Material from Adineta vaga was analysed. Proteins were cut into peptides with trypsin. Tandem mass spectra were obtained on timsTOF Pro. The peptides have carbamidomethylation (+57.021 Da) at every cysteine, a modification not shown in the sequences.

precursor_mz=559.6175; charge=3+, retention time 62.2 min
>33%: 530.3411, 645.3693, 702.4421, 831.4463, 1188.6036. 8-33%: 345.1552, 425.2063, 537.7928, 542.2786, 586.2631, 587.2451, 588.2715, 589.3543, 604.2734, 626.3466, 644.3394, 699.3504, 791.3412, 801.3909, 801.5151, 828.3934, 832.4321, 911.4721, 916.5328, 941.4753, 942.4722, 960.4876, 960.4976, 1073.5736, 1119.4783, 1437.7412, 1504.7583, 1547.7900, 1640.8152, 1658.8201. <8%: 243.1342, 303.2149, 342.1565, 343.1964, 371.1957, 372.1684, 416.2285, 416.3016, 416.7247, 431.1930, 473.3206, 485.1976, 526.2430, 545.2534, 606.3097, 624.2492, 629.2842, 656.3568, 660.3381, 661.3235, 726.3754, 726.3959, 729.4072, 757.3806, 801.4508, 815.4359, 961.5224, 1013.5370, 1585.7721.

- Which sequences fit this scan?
  1. QGGFVDLEWDGGLKR [confident]

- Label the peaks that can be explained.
  645.3693 is y6 | 530.3411 is y5 | 831.4463 is y7 | 1188.6036 is y10 | 586.2631 is b6-H2O | 960.4876 is y8 | 828.3934 is b8-H2O | 587.2451 is b6-NH3 | 942.4722 is y8-H2O | 604.2734 is b6 | 699.3504 is b7-H2O | 644.3394 is y11²⁺ | 1073.5736 is y9 | 473.3206 is y4 | 416.3016 is y3 | 303.2149 is y2 | 372.1684 is b4-H2O | 416.2285 is y7²⁺ | 243.1342 is int LE
Probably mixed in: NSDVLSELIK/2 at m/z 559.31, with 589.3543 is y5 | 702.4421 is y6 | 801.5151 is y7 | 916.5328 is y8